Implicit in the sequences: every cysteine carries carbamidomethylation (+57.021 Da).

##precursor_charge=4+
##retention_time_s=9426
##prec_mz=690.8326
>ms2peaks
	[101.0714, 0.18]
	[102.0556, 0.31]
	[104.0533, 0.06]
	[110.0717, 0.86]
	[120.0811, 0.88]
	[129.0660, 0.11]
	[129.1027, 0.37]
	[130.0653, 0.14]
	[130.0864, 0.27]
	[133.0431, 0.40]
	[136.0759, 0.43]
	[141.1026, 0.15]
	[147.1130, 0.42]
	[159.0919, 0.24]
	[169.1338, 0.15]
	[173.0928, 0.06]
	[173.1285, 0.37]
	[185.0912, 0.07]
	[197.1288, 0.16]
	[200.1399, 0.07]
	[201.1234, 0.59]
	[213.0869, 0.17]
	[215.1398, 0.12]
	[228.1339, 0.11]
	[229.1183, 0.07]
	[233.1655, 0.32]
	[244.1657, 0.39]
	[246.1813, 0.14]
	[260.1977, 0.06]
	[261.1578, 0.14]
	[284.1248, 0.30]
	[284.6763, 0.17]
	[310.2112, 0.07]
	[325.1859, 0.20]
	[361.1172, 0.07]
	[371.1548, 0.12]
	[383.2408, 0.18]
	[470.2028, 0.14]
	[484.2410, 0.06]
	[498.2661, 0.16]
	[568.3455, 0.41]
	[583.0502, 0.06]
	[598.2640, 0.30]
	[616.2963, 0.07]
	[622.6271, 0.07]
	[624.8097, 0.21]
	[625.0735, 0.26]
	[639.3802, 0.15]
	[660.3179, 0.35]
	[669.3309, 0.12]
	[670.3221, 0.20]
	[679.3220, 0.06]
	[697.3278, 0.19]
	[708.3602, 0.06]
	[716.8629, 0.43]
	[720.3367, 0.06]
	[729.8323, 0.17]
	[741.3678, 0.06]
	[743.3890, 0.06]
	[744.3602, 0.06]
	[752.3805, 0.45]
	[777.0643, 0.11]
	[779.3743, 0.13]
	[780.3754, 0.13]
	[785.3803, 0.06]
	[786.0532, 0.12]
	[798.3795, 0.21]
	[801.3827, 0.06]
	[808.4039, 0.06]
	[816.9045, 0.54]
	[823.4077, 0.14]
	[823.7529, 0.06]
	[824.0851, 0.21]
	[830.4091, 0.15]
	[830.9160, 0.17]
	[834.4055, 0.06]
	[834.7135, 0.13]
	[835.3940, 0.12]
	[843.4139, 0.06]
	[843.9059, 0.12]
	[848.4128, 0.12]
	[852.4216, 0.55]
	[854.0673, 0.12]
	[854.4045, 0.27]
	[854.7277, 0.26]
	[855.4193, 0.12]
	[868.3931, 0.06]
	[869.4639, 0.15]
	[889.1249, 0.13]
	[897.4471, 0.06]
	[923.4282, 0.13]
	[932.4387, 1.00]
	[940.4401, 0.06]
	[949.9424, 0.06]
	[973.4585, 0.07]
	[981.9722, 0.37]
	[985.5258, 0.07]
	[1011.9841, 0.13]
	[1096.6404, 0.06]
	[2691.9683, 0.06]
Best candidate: ISPDAWQVCAEALAQRTYSDDHVK
Est. probability: 0.99
Alternative assignments: -
Mods: only the fixed ones
Elemental formula: C119H182N34O40S
Precursor mass error: +1.4 ppm
Explained intensity: 59%
Bond coverage: 14 of 23
Source protein: Exportin-T (XPOT, O43592)
Protein positions: 30-53
Precursor neutral mass: 2759.301 Da
Order not shown by the fragments: I1-S2, P3-A5, A14-D20
Fragment matches: {"147.1130": "y1", "246.1813": "y2", "383.2408": "y3", "498.2661": "y4", "660.3179": "y11^2", "716.8629": "y12^2", "752.3805": "y13^2", "816.9045": "y14^2", "852.4216": "y15^2", "932.4387": "y16^2", "981.9722": "y17^2", "854.0673": "y22^3", "201.1234": "b2", "484.2410": "b5", "670.3221": "b6", "798.3795": "b7", "897.4471": "b8", "129.1027": "y1-H2O", "130.0864": "y1-NH3", "843.4139": "y15-H2O^2", "843.9059": "y15-NH3^2", "923.4282": "y16-H2O^2", "973.4585": "y17-NH3^2", "780.3754": "b7-H2O", "173.1285": "a2", "185.0912": "int. SP", "200.1399": "int. QV-CO", "213.0869": "int. PD", "228.1339": "int. QV", "284.1248": "int. PDA", "361.1172": "int. CAE", "371.1548": "int. SPDA", "470.2028": "int. PDAW", "598.2640": "int. PDAWQ", "697.3278": "int. PDAWQV", "101.0714": "imm. Q", "102.0556": "imm. E", "110.0717": "imm. H", "133.0431": "imm. C(cam)", "136.0759": "imm. Y", "159.0919": "imm. W", "854.4045": "y22^3 iso1"}

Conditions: Taxon: Homo sapiens. Experimental condition: method: Q Exactive, LC-MS/MS. For digestion, trypsin was used. MS/MS fragmentation: HCD.